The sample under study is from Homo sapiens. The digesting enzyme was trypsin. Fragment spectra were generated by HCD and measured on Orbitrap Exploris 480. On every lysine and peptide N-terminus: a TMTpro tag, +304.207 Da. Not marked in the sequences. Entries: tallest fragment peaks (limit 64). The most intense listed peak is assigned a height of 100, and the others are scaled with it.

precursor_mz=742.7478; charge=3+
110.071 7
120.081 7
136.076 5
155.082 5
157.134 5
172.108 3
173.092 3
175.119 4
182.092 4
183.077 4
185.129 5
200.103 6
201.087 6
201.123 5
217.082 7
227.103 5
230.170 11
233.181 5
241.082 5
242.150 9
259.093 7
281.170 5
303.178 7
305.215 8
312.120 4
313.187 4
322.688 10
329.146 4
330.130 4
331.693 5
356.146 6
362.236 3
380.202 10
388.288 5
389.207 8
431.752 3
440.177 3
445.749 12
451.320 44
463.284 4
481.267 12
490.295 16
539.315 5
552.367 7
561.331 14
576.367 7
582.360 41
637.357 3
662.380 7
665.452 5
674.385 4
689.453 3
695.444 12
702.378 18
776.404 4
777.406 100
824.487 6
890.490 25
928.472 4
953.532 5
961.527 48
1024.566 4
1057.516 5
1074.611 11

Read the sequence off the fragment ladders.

The precursor m/z of 742.7478 at charge 3+ translates to a neutral mass of 2225.222 Da.

y ions, from the C-terminus, starting at water plus a proton (19.018):
y1 451.320: +432.302 = K(+304.21)
y2 582.360: +131.040 = M
y3 695.444: +113.084 = L/I
y4 824.487: +129.043 = E
y5 953.532: +129.045 = E
y6 1024.566: +71.034 = A
From the final y ion to the full peptide (MH+): 1201.66 = an open gap

b-ion series, N-terminus onward, starting at 1.007 (a proton):
b1 362.236: +361.229 = G with the terminal +304.21
b2 490.295: +128.059 = Q
b3 561.331: +71.036 = A
b4 662.380: +101.049 = T
b5 777.406: +115.026 = D
b6 890.490: +113.084 = L/I
b7 961.527: +71.037 = A
b8 1074.611: +113.084 = L/I

From b 1074.611, y 1024.566 and the neutral mass: 128.06 = Q

The matching peptide is GQATDIAIQAEEIMK; 2225.222 Da is its calculated mass. The ladders do not distinguish L from I.

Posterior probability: 0.99
Labelled peaks: 777.406: b5 | 961.527: b7 | 451.320: y1 | 582.360: y2 | 890.490: b6 | 490.295: b2 | 561.331: b3 | 695.444: y3 | 1074.611: b8 | 242.150: internal-IQ | 305.215: whole tag | 662.380: b4 | 259.093: internal-EE | 217.082: internal-TD | 824.487: y4 | 200.103: internal-QA | 201.087: internal-AE | 185.129: internal-IA | 157.134: internal-IA-CO | 155.082: internal-AT-H2O | 241.082: internal-EE-H2O | 953.532: y5 | 313.187: internal-AIQ | 329.146: internal-QAE | 1024.566: y6 | 330.130: internal-AEE | 312.120: internal-AEE-H2O | 183.077: internal-AE-H2O | 173.092: internal-AT | 172.108: internal-QA-CO | 362.236: b1